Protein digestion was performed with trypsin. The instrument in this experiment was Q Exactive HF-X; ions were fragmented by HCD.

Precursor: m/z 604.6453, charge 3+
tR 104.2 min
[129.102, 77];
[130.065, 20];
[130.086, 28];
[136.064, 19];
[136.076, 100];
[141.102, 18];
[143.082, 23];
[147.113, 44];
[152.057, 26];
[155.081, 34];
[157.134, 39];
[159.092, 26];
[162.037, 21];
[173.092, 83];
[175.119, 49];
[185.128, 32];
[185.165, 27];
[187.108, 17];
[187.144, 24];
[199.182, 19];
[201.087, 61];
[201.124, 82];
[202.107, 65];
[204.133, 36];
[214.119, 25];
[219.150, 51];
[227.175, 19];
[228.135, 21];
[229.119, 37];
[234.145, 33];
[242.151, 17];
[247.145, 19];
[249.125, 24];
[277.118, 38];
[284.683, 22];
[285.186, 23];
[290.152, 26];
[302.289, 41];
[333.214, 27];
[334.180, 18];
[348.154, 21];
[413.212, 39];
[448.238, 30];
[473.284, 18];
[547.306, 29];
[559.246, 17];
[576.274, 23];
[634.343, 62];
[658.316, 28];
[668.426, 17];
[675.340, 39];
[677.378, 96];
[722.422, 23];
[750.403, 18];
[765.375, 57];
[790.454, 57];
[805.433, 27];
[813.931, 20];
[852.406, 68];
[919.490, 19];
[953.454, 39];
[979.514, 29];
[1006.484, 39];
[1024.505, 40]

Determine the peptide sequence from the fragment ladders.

The 3+ precursor at m/z 604.6453 corresponds to a neutral mass of 1810.914 Da.

y series read C-terminus first; origin at water plus a proton (19.018):
y1 147.113: +128.095 = K
y2 234.145: +87.032 = S
y3 333.214: +99.069 = V
y4 448.238: +115.024 = D
y5 547.306: +99.068 = V
y6 634.343: +87.037 = S
y7 765.375: +131.032 = M
y8 852.406: +87.031 = S
y9 953.454: +101.048 = T
y10 1024.505: +71.051 = A
What remains between the final y ion and the whole peptide (MH+)? 787.42 = an open gap

b ions read from the N-terminal end; the starting point is a proton (1.007):
b2 214.119: +213.112 = tentatively G + R, or N + V, order unknown
b4 413.212: +199.093 = tentatively A + Q, order unknown
b5 576.274: +163.062 = Y
b6 675.340: +99.066 = V

Given the precursor mass, the b ion at 675.340 and the y ion at 1024.505 break bonds that are 113.08 apart: L/I

Combined: <213.112><199.093>YVLATSMSVDVSK. These steps give only the mass of each gap. Read L as L or I.

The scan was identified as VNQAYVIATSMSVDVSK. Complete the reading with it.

VN weighs 213.111, for the gap of 213.112.
QA weighs 199.096, for the gap of 199.093.
Its calculated mass is 1810.913 Da, and the precursor gives 1810.914.

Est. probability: 99%
Fragment assignments: 136.076 [Imm-Y], 129.102 [y1-H2O], 852.406 [y8], 634.343 [y6], 765.375 [y7], 147.113 [y1], 1024.505 [y10], 413.212 [b4], 953.454 [y9], 675.340 [b6], 1006.484 [y10-H2O], 234.145 [y2], 448.238 [y4], 547.306 [y5], 130.086 [y1-NH3], 658.316 [b6-NH3], 333.214 [y3], 214.119 [b2], 576.274 [b5], 559.246 [b5-NH3]